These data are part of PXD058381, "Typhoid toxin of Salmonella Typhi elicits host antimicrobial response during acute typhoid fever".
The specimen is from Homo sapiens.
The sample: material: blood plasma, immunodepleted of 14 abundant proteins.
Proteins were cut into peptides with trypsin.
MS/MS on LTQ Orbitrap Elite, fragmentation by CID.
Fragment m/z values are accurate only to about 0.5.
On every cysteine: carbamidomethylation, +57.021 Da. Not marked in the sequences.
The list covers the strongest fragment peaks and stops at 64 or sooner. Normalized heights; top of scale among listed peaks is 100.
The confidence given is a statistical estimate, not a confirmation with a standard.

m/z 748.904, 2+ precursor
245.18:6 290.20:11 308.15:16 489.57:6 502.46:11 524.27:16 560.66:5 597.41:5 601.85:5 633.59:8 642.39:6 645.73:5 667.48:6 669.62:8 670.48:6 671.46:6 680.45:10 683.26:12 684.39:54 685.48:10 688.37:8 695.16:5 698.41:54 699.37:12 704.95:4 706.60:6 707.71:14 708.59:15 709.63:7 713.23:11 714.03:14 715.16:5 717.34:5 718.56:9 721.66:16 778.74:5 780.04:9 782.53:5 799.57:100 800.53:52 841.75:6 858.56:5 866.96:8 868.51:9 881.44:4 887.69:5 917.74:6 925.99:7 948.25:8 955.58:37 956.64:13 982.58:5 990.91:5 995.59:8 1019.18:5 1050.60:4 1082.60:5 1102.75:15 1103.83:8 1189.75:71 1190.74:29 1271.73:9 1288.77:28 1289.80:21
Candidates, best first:
1. AHVSFK[Formyl]PTVAQQR, probability 90%
Modifications: formylation on K6
Molecular formula: C66H105N21O19
Calculated mass: 1495.7896 Da
Protein: Inter-alpha-trypsin inhibitor heavy chain H2 (ITIH2, P19823)
Protein's organism: Homo sapiens
Neutral mass: 1495.793 Da
Ions assigned:
245.18 6 ?
290.20 11 b3-H2O+
308.15 16 b3+
489.57 6 ?
502.46 11 y4+
524.27 16 b5-H2O+
560.66 5 ?
597.41 5 ?
601.85 5 ?
633.59 8 ?
642.39 6 ?
645.73 5 ?
667.48 6 ?
669.62 8 ?
670.48 6 ?
671.46 6 ?
680.45 10 b6-H2O+
683.26 12 ?
684.39 54 ?
685.48 10 ?
688.37 8 ?
695.16 5 ?
698.41 54 b6+
699.37 12 b6+ 13C
704.95 4 ?
706.60 6 ?
707.71 14 ?
708.59 15 ?
709.63 7 ?
713.23 11 ?
714.03 14 ?
715.16 5 ?
717.34 5 ?
718.56 9 ?
721.66 16 ?
778.74 5 ?
780.04 9 ?
782.53 5 y7-NH3+
799.57 100 y7+
800.53 52 y7+ 13C
841.75 6 ?
858.56 5 ?
866.96 8 ?
868.51 9 a8+
881.44 4 ?
887.69 5 ?
917.74 6 ?
925.99 7 ?
948.25 8 ?
955.58 37 y8+
956.64 13 y8+ 13C
982.58 5 ?
990.91 5 ?
995.59 8 b9+
1019.18 5 ?
1050.60 4 ?
1082.60 5 ?
1102.75 15 y9+
1103.83 8 y9+ 13C
1189.75 71 y10+
1190.74 29 y10+ 13C
1271.73 9 y11-NH3+
1288.77 28 y11+
1289.80 21 y11+ 13C